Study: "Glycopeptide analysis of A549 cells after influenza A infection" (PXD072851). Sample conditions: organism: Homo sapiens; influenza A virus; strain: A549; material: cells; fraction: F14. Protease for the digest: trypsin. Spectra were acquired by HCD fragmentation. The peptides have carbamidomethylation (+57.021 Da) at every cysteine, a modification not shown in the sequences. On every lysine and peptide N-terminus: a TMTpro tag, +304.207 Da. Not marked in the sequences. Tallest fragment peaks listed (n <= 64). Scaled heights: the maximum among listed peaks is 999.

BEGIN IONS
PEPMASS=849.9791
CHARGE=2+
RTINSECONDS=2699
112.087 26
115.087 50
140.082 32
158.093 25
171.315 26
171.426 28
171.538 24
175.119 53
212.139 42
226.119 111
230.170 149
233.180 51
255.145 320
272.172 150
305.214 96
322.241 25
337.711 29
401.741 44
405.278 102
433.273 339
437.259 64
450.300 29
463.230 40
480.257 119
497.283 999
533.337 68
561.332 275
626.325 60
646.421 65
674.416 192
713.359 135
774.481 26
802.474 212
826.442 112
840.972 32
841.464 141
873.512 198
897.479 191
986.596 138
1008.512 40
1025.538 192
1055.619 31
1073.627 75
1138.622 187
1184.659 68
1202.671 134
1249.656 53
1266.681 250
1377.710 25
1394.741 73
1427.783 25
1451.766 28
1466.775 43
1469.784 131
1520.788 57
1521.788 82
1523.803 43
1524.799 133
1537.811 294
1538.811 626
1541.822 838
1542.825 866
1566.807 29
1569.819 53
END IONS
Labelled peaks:
112.09,imm. R-NH3
158.09,y1-NH3
175.12,y1
226.12,int(PQ)
255.15,y2-NH3
272.17,y2
305.21,whole tag
405.28,a1
433.27,b1
480.26,y4-NH3
497.28,y4
533.34,a2
561.33,b2
626.33,y5
646.42,a3
674.42,b3
713.36,y6
774.48,a4
802.47,b4
826.44,y7
840.97,parent-H2O²⁺
841.46,parent-NH3²⁺
873.51,b5
897.48,y8
986.60,b6
1008.51,y9-NH3
1025.54,y9
1055.62,b7-H2O
1073.63,b7
1138.62,y10
1184.66,b8-H2O
1202.67,b8
1249.66,y11-NH3
1266.68,y11
1427.78,b10
Proposed peptide: QQLQALSEPQPR
Assignment confidence: confident, 99%
Could also be: none
Calculated monoisotopic mass: 1697.9385 Da | Precursor error: +3.0 ppm | Matched intensity: 57% | Bond coverage: 10 of 11 | Protein match: Golgi membrane protein 1 (GOLM1, Q8NBJ4) | Position in protein: 198-209 | Organism: Homo sapiens | Measured neutral mass: 1697.944 Da | Stretches of unproven order: P9-Q10